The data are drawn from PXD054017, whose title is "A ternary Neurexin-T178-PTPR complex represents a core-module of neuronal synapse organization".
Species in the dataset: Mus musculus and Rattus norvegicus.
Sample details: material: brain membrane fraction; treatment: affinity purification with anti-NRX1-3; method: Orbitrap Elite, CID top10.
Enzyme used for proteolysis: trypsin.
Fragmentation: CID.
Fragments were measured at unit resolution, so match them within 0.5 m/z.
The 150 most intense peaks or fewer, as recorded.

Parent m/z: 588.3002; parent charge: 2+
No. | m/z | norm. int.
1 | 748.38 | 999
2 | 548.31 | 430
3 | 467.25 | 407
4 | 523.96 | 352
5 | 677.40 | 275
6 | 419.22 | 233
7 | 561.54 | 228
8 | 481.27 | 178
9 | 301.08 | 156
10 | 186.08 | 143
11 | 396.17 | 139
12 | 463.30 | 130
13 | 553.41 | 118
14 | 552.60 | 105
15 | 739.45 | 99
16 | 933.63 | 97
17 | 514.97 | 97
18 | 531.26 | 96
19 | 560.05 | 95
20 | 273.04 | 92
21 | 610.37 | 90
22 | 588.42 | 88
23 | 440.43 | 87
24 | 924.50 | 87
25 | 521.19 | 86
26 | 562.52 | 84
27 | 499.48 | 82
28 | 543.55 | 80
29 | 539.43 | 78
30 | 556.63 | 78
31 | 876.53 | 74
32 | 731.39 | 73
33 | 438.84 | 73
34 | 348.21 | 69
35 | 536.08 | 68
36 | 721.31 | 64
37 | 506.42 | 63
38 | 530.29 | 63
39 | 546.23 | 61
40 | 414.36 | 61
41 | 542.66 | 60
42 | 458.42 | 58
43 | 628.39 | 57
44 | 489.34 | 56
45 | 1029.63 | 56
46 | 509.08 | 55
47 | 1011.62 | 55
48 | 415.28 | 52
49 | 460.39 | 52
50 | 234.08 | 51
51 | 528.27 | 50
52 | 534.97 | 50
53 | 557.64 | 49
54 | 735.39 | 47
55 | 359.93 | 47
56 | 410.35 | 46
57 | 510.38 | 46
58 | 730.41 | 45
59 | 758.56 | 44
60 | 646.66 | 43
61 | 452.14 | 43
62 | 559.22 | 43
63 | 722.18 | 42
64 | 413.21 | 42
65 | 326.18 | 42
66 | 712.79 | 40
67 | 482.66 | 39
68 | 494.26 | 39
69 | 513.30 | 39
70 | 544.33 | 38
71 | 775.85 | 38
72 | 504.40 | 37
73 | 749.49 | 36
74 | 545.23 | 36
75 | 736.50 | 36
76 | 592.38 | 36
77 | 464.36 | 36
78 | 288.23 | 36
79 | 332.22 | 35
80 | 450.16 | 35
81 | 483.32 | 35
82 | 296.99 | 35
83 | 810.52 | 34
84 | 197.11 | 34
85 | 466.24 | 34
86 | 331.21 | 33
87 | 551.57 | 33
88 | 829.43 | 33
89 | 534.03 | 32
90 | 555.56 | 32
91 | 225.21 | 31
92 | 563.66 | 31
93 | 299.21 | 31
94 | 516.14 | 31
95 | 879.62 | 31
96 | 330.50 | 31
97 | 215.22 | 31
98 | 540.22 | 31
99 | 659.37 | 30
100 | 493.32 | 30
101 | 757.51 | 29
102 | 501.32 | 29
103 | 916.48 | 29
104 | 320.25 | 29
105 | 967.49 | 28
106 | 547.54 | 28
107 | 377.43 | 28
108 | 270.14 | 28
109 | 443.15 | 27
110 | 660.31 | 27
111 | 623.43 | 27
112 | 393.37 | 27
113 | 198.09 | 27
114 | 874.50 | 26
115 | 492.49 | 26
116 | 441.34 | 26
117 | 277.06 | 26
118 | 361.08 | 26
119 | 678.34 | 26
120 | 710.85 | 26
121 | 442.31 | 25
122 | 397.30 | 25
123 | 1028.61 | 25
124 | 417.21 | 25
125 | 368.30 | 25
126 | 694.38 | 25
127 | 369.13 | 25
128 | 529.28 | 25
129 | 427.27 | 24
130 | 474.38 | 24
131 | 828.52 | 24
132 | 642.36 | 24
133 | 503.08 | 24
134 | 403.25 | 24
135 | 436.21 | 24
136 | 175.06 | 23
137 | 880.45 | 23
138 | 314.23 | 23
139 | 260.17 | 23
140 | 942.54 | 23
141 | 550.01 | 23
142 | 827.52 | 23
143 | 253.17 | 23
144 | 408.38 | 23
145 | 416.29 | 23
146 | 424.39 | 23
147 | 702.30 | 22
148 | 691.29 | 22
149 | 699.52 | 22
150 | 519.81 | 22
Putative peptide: ELGKAEEANSK
Confidence: confident
Modifications: none | Molecular formula: C48H82N14O20 | Calculated monoisotopic mass: 1174.5830 Da | Precursor mass error: +2.4 ppm | Explained intensity: 40% | Neutral mass: 1174.586 Da | Order not fixed by the main ion series: G3-K4, S10-K11
Fragment annotation:
| m/z | ion |
|---|---|
| 234.08 | y2 |
| 348.21 | y3 |
| 419.22 | y4 |
| 548.31 | y5 |
| 677.40 | y6 |
| 748.38 | y7 |
| 933.63 | y9 |
| 467.25 | y9^2 |
| 523.96 | y10^2 |
| 628.39 | b6 |
| 828.52 | b8 |
| 942.54 | b9 |
| 530.29 | y5-H2O |
| 531.26 | y5-NH3 |
| 659.37 | y6-H2O |
| 730.41 | y7-H2O |
| 1028.61 | y10-H2O |
| 514.97 | y10-H2O^2 |
| 481.27 | b5-H2O |
| 610.37 | b6-H2O |
| 739.45 | b7-H2O |
| 924.50 | b9-H2O |
| 678.34 | y6 iso1 |
| 749.49 | y7 iso1 |